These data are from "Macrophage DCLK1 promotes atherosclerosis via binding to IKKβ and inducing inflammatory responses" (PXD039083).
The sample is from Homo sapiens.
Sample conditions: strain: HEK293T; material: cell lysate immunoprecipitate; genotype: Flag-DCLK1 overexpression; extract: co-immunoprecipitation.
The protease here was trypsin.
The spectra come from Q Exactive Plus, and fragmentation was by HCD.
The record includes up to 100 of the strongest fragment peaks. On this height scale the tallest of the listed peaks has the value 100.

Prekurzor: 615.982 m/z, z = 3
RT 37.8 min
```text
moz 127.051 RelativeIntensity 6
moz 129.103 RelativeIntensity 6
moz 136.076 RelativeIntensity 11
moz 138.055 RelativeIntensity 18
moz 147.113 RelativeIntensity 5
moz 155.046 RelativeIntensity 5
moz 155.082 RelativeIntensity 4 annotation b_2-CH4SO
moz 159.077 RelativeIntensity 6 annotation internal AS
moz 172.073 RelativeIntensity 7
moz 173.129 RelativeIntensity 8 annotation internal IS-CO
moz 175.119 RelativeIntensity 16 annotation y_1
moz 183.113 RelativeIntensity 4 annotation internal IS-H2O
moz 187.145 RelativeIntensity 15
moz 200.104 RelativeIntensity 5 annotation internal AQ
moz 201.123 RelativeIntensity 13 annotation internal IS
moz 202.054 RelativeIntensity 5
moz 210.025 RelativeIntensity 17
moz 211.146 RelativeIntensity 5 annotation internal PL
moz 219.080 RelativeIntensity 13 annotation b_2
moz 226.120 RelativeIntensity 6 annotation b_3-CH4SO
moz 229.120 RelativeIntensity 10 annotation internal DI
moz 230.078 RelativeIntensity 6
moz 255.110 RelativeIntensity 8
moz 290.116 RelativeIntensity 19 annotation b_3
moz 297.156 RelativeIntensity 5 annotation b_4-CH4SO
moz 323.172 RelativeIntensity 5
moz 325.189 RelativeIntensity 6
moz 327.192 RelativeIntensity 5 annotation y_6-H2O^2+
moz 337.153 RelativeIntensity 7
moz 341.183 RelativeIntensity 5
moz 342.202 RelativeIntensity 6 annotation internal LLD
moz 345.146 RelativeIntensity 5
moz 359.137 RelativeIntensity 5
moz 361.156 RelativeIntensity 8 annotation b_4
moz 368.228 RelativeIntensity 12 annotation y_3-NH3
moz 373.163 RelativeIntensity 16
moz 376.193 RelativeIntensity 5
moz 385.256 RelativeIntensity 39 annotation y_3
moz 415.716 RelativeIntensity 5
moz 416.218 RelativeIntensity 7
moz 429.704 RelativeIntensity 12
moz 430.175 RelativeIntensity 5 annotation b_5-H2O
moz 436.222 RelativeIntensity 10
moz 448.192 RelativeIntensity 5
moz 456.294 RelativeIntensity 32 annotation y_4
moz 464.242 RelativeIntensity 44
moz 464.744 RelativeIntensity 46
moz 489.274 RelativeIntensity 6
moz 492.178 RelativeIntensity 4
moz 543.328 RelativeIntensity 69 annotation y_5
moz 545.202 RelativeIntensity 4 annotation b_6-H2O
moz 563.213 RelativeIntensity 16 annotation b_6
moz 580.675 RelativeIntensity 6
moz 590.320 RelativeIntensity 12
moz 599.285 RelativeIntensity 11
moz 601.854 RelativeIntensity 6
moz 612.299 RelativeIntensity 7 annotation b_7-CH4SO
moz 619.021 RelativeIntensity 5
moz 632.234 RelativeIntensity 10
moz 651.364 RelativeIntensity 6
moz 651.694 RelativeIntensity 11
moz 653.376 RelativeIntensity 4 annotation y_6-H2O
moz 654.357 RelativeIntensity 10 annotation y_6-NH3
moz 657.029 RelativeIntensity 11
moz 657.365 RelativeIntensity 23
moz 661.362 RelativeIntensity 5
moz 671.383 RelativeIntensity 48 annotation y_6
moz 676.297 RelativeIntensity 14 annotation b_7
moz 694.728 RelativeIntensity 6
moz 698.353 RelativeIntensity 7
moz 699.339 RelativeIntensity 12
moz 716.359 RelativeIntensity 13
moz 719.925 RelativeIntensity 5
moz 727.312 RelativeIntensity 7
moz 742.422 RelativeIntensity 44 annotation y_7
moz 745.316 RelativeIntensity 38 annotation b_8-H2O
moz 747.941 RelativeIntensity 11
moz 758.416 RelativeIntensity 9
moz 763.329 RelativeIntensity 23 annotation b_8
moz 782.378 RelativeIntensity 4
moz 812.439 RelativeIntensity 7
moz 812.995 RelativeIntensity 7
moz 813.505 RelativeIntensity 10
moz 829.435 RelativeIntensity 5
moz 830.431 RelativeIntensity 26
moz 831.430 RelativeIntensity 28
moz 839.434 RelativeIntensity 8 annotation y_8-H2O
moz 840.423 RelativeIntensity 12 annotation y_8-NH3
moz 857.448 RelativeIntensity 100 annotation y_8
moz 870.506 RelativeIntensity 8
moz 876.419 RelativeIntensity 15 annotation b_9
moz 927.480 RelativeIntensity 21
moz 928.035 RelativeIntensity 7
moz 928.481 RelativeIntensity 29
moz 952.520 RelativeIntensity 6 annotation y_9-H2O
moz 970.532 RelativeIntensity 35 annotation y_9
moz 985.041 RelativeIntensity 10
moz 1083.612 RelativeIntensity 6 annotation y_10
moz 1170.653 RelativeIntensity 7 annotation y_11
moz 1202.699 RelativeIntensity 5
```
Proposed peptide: AM[Oxidation]AASDISLLDAQSAPLR
Chance of being right: 0.99
Molecular formula: C77H132N22O28S
Bond coverage: 14 of 17
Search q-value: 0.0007
Protein: Beta-lactoglobulin (LGB, P02754)
Taxon: Bos taurus
Precursor neutral mass: 1844.924 Da